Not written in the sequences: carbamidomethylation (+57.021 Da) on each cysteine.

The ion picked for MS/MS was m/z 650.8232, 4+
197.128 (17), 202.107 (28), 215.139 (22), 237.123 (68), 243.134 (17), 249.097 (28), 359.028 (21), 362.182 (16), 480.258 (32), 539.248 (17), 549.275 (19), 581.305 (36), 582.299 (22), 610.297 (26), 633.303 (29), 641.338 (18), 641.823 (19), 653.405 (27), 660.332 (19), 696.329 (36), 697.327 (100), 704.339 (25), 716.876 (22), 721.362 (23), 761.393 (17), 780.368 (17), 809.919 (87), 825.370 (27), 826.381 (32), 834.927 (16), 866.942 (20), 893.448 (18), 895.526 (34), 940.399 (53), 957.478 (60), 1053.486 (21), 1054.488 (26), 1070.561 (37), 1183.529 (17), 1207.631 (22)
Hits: {"QHILNDM(+15.99)NPSNLHLFISAYNSR": "99%"}
Formula: C113H174N34O35S; Calculated mass: 2599.2602 Da; Error: +1.4 ppm; Explained intensity: 40%; Organism: Mus musculus; Measured neutral mass: 2599.264 Da
Fragment assignments:
197.128 17 ?
202.107 28 ?
215.139 22 ?
237.123 68 ?
243.134 17 ?
249.097 28 b(2)-NH3
359.028 21 ?
362.182 16 b(3)-NH3
480.258 32 ?
539.248 17 ?
549.275 19 int(PSNLH)
581.305 36 ?
582.299 22 ?
610.297 26 y(5)
633.303 29 ?
641.338 18 ?
641.823 19 ?
653.405 27 ?
660.332 19 ?
696.329 36 ?
697.327 100 y(6)
704.339 25 b(6)-NH3
716.876 22 ?
721.362 23 b(6)
761.393 17 y(13)++
780.368 17 ?
809.919 87 y(14)++
825.370 27 ?
826.381 32 ?
834.927 16 ?
866.942 20 y(15)++
893.448 18 ?
895.526 34 ?
940.399 53 ?
957.478 60 y(8)
1053.486 21 ?
1054.488 26 ?
1070.561 37 y(9)
1183.529 17 ?
1207.631 22 y(10)

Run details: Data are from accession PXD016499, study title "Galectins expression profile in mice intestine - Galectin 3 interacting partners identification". Material from Mus musculus was analysed. Recorded for this sample: strain: C57BL/6; material: jejunum enterocytes. The digesting enzyme was trypsin. Acquired with HCD fragmentation.